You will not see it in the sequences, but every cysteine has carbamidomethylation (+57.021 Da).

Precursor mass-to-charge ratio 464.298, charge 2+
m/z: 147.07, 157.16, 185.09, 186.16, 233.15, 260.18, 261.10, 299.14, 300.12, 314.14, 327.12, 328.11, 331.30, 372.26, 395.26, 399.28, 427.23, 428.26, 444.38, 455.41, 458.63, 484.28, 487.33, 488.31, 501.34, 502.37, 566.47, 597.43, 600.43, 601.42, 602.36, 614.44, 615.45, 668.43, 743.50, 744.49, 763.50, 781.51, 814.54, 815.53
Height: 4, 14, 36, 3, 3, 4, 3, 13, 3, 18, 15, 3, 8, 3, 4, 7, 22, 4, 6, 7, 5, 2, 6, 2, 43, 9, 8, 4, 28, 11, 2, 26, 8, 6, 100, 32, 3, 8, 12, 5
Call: LAELGLALK, secure
PTMs: none | Elemental formula: C43H78N10O12 | Share of listed intensity explained: 76% | Backbone bonds with an ion: 8 of 8 | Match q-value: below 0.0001 | Source protein: DNA-directed RNA polymerase subunit alpha (rpoA, U1ETJ2) | Order taken from the database: none
Fragment assignments: y1 = 147.07, y2 = 260.18, y3 = 331.30, y4 = 444.38, y5 = 501.34, y6 = 614.44, y7 = 743.50, y7^2 = 372.26, y8 = 814.54, b2 = 185.09, b3 = 314.14, b4 = 427.23, b5 = 484.28, b7 = 668.43, b8 = 781.51, b8-18 = 763.50, a2 = 157.16, prec-18^2 = 455.41, b4 13C = 428.26, y5 13C = 502.37, y6 13C = 615.45, y7 13C = 744.49, y8 13C = 815.53

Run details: The biological material was derived from Cutibacterium granulosum DSM 20700. The proteins underwent trypsin digestion. MS2 spectra: CID, acquired on Orbitrap Fusion Lumos. Expect fragment mass errors of up to 0.5 m/z.